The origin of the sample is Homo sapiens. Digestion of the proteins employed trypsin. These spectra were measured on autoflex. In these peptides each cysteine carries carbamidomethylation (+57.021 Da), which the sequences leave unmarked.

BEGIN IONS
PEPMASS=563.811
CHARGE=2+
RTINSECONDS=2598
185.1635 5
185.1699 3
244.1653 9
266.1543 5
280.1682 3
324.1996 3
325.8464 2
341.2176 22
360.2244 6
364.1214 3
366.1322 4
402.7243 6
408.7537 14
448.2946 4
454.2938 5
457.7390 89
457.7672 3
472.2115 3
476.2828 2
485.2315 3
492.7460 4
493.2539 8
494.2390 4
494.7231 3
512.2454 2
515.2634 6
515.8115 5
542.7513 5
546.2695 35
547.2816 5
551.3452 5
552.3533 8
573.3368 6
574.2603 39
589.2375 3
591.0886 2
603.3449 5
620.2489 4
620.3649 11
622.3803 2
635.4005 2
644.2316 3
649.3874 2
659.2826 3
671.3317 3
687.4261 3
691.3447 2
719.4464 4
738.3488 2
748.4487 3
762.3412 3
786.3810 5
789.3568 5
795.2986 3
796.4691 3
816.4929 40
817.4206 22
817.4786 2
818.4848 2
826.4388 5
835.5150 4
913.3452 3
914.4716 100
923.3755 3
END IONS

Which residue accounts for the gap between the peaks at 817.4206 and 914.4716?
gap=97.0510; residue=proline (P); residue mass=97.0528

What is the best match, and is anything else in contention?
1. LVPVS[+79.9663]PLPPK (prob. 99%)

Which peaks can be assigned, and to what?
[(185.1635, "a(2)"), (244.1653, "y(2)"), (341.2176, "y(3)"), (360.2244, "y(7)-98^2"), (408.7537, "y(8)-98^2"), (457.7390, "y(8)^2"), (574.2603, "int. PVS[+79.9663]PL"), (719.4464, "y(7)-98"), (816.4929, "y(8)-98"), (817.4206, "y(7)"), (914.4716, "y(8)")]

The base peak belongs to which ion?
The ion y(8) accounts for m/z 914.4716: the last 8 residues (PVSPLPPK), charge 1+.